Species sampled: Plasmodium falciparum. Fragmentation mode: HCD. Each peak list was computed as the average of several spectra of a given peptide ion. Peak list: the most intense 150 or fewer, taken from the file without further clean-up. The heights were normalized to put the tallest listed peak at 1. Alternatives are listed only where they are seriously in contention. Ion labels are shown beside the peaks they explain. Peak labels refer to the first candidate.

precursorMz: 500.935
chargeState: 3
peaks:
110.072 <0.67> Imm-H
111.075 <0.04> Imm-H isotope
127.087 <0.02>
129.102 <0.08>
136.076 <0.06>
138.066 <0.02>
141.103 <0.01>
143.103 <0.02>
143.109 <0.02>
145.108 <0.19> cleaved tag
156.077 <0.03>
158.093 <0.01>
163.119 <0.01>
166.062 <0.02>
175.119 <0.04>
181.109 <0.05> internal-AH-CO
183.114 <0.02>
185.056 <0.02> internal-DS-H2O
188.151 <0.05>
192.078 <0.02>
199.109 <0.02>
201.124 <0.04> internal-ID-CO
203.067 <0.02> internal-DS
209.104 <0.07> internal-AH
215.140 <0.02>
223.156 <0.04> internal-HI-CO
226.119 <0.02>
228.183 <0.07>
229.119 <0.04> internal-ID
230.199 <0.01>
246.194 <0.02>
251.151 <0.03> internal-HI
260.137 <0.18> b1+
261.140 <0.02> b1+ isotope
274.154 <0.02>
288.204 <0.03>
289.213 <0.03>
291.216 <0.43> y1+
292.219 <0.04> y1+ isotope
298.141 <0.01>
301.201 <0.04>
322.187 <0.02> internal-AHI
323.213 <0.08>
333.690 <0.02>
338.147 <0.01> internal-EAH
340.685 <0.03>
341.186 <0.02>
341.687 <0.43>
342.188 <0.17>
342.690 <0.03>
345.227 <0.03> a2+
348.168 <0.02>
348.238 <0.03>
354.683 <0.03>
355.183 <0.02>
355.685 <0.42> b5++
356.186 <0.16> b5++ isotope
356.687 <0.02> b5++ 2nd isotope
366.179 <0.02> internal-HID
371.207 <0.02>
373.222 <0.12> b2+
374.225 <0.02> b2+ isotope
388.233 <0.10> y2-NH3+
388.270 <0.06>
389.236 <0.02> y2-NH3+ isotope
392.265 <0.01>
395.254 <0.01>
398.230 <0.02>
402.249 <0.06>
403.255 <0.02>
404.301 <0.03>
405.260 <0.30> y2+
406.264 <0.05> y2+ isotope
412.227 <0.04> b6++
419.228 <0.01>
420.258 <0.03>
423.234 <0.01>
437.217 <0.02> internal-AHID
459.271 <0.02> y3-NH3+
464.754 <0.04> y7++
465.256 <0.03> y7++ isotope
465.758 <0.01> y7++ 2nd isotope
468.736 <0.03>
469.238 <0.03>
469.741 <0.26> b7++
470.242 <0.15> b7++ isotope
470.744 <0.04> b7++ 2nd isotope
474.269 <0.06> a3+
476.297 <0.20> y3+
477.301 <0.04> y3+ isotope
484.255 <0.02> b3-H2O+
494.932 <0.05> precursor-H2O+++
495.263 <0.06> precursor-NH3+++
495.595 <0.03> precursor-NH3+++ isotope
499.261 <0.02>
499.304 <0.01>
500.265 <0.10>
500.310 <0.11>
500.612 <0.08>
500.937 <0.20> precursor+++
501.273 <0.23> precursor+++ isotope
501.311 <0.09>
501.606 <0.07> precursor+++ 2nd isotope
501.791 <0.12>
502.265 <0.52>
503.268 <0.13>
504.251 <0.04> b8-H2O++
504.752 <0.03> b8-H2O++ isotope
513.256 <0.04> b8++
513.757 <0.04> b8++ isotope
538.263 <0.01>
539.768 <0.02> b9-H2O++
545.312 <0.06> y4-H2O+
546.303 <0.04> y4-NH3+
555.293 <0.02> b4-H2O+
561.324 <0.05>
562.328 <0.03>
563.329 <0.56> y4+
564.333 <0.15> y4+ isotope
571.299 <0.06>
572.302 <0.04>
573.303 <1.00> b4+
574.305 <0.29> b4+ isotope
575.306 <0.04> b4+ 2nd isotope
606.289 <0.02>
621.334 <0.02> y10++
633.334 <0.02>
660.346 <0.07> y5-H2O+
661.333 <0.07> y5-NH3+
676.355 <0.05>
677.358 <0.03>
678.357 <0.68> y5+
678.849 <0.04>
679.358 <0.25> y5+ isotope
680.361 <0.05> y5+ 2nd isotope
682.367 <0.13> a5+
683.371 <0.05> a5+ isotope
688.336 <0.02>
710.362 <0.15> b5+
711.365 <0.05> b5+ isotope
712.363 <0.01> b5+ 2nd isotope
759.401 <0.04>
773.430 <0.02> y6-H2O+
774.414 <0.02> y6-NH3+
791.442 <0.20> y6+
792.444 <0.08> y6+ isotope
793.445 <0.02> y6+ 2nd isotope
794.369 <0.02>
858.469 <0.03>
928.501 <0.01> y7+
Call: (itraq4)-DLEAHIDSANK(itraq4), 99%
Formula: C58[13C]6H105N17[15N]2O22; Calculated monoisotopic mass: 1499.7824 Da; Bonds covered: 9 of 10